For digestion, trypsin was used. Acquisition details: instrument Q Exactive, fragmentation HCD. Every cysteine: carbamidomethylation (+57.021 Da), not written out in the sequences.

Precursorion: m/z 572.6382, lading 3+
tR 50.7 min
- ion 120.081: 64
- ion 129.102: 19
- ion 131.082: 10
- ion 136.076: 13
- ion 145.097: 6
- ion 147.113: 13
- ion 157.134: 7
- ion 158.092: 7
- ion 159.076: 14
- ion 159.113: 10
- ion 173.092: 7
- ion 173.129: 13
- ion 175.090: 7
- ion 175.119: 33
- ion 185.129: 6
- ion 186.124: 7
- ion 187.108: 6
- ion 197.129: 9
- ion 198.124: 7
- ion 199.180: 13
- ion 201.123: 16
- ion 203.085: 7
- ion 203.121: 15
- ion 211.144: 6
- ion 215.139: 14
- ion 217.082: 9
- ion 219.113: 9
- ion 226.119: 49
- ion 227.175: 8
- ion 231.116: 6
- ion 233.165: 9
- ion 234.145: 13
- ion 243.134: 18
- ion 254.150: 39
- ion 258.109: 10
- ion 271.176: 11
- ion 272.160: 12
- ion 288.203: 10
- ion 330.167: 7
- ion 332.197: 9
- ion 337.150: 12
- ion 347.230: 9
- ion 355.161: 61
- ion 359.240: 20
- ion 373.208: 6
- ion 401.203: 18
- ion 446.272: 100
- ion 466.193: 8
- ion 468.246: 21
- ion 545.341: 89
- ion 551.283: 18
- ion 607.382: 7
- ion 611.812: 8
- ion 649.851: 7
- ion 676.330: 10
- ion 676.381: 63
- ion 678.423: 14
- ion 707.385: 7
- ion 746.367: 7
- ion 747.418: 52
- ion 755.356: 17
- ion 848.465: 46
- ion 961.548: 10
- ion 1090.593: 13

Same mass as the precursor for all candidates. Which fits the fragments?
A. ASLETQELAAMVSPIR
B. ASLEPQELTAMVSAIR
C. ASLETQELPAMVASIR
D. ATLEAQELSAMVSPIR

ASLEPQELTAMVSAIR, listed as B. b and y ions matched: 5 for A, 14 for B, 9 for C and 3 for D.

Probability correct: 99%
Assigned peaks:
131.082,a2
145.097,TA-28 internal
157.134,AI-28 internal
158.092,y1-17
159.076,b2
159.113,VS-28 internal
173.092,TA internal
173.129,SL-28 internal
175.090,AM-28 internal
175.119,y1
185.129,AI internal
187.108,VS internal
197.129,LT-18 internal
198.124,PQ-28 internal
201.123,SL internal
203.085,AM internal
203.121,MV-28 internal
215.139,LT internal
226.119,PQ internal
231.116,MV internal
243.134,LE internal
254.150,b3-18
258.109,QE internal
271.176,y2-17
272.160,b3
288.203,y2
330.167,SLE internal
337.150,EPQ-18 internal
355.161,EPQ internal
359.240,y3
373.208,a4
401.203,b4
446.272,y4
468.246,LEPQ internal
545.341,y5
676.381,y6
747.418,y7
755.356,b7
848.465,y8
961.548,y9
1090.593,y10